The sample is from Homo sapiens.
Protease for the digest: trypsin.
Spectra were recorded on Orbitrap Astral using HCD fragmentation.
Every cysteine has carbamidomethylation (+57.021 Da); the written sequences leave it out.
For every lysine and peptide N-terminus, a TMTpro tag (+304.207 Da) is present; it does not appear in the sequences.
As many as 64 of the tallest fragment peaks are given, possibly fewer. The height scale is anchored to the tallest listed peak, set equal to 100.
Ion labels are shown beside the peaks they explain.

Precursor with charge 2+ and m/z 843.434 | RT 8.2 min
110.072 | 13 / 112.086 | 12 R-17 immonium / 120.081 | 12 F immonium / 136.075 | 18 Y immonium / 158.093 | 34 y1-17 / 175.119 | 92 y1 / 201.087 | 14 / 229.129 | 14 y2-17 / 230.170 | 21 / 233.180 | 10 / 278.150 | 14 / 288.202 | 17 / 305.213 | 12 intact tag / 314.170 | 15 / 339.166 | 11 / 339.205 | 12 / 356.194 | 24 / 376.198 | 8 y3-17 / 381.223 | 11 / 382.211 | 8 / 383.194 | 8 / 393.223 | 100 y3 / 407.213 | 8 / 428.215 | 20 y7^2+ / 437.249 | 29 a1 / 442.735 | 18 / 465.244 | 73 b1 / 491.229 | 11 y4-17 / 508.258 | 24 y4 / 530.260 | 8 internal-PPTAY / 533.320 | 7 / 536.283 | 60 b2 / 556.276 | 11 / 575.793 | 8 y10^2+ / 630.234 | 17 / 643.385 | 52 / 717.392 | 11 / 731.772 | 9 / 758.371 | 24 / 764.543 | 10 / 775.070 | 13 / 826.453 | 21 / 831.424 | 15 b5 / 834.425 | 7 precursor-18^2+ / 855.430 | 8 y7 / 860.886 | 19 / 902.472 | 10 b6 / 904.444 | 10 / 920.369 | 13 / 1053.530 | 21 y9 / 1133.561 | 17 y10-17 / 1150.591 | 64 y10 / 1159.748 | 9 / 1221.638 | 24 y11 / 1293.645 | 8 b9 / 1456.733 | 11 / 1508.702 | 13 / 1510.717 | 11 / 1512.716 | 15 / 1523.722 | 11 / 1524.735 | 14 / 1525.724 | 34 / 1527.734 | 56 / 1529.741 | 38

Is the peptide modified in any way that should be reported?
No, there is none to report.

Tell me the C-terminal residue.
R (arginine).

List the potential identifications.
CAPPTAYIDFAR
Probability correct: 0.99
Close rivals: none

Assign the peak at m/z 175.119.
The peak at m/z 175.119 comes from y1, that is, the last residue (R), charge 1+.

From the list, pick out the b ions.
b1, b2, b5, b6 and b9.